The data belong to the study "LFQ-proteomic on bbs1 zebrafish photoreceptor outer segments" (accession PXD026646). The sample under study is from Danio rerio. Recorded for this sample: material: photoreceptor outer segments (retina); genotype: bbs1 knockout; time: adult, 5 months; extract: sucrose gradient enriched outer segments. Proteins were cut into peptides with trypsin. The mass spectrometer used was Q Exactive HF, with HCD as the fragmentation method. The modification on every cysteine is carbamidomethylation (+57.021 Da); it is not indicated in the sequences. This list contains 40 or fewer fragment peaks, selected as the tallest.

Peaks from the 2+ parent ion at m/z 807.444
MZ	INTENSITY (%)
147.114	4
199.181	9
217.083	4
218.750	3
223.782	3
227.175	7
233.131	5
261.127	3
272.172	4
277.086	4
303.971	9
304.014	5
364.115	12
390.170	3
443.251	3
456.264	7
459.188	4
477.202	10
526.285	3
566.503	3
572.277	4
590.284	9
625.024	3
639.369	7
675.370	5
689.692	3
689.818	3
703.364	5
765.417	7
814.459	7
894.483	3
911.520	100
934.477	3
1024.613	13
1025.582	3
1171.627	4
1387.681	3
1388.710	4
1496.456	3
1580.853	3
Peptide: LLSEM[Oxidation]LPPSVAEALK (fairly confident, 90%)
Chemical formula: C72H124N16O23S; Explained intensity: 77%; Bond coverage: 6 of 14; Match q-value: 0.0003; Source protein: Retinal guanylyl cyclase 2 isoform X1 (gucy2f, A0AC58H9Z6); Protein's organism: Danio rerio; Precursor neutral mass: 1612.873 Da
Peak assignments: {"y1": 147.114, "y8": 814.459, "y9": 911.520, "y9^2": 456.264, "y10": 1024.613, "y11": 1171.627, "b2": 227.175, "b4": 443.251, "b5": 590.284, "b6": 703.364, "y9-NH3": 894.483, "b5-CH4SO": 526.285, "b5-H2O": 572.277, "b6-CH4SO": 639.369, "a2": 199.181, "a6": 675.370, "int(SE)": 217.083, "int(M[Oxidation]L-CO)": 233.131, "int(M[Oxidation]L)": 261.127, "int(EM[Oxidation])": 277.086, "int(SEM[Oxidation])": 364.115, "int(EM[Oxidation]L)": 390.170, "int(LSEM[Oxidation])": 477.202}